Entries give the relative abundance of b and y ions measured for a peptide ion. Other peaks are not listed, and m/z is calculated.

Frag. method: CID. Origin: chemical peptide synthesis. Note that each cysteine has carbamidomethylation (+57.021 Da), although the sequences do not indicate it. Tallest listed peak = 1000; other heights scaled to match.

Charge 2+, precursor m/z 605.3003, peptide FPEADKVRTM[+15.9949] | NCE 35
245.128 85 (b2)
267.101 28 (y2)
325.686 11 (y5^2)
374.171 91 (b3)
383.200 9 (y6^2)
394.203 1 (b7^2)
418.718 49 (y7^2)
423.202 157 (y3)
445.208 36 (b4)
472.253 34 (b8^2)
483.240 186 (y8^2)
522.270 311 (y4)
531.766 1000 (y9^2)
560.235 207 (b5)
650.365 257 (y5)
688.330 81 (b6)
765.392 177 (y6)
787.398 51 (b7)
836.429 259 (y7)
943.500 35 (b8)
965.472 175 (y8)
1044.547 12 (b9)
1062.525 17 (y9)

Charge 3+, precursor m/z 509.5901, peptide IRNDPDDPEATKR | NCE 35
175.119 22 (y1)
202.634 1 (y3^2)
238.153 10 (y4^2)
250.135 4 (b4^2)
270.192 6 (b2)
298.661 12 (b5^2)
303.214 16 (y2)
351.201 1000 (y6^2)
356.175 20 (b6^2)
384.235 3 (b3)
404.262 43 (y3)
408.714 118 (y7^2)
413.688 37 (b7^2)
462.215 13 (b8^2)
466.228 4 (y8^2)
475.299 152 (y4)
499.262 265 (b4)
514.754 8 (y9^2)
526.736 7 (b9^2)
562.254 8 (b10^2)
572.267 1 (y10^2)
596.315 4 (b5)
604.341 87 (y5)
612.778 5 (b11^2)
629.289 8 (y11^2)
676.826 3 (b12^2)
701.394 140 (y6)
707.339 3 (y12^2)
711.342 115 (b6)
816.421 23 (y7)
826.369 402 (b7)
923.422 1 (b8)
931.448 9 (y8)
1028.501 1 (y9)
1052.464 6 (b9)
1123.501 1 (b10)
1224.549 2 (b11)

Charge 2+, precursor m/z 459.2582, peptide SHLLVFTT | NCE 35
221.113 298 (y2)
225.098 22 (b2)
226.137 6 (b4^2)
338.182 16 (b3)
368.182 649 (y3)
399.729 559 (b7^2)
415.742 1 (y7^2)
467.250 21 (y4)
550.335 1000 (b5)
580.334 8 (y5)
693.418 18 (y6)
697.403 508 (b6)
798.451 816 (b7)

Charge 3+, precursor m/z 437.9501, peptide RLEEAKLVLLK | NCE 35
147.113 75 (y1)
187.144 2 (y3^2)
200.121 39 (b3^2)
236.678 1 (y4^2)
260.197 57 (y2)
264.642 2 (b4^2)
270.192 22 (b2)
293.220 13 (y5^2)
300.161 1 (b5^2)
357.268 61 (y6^2)
364.208 10 (b6^2)
373.281 86 (y3)
392.786 1000 (y7^2)
399.235 116 (b3)
420.751 147 (b7^2)
457.308 32 (y8^2)
470.285 86 (b8^2)
472.349 178 (y4)
521.829 5 (y9^2)
526.827 184 (b9^2)
528.278 667 (b4)
578.371 9 (y10^2)
583.369 111 (b10^2)
585.433 361 (y5)
599.315 261 (b5)
713.528 26 (y6)
727.410 109 (b6)
784.565 6 (y7)
840.494 34 (b7)
913.608 1 (y8)
939.562 10 (b8)
1042.651 1 (y9)
1052.646 4 (b9)
1155.735 1 (y10)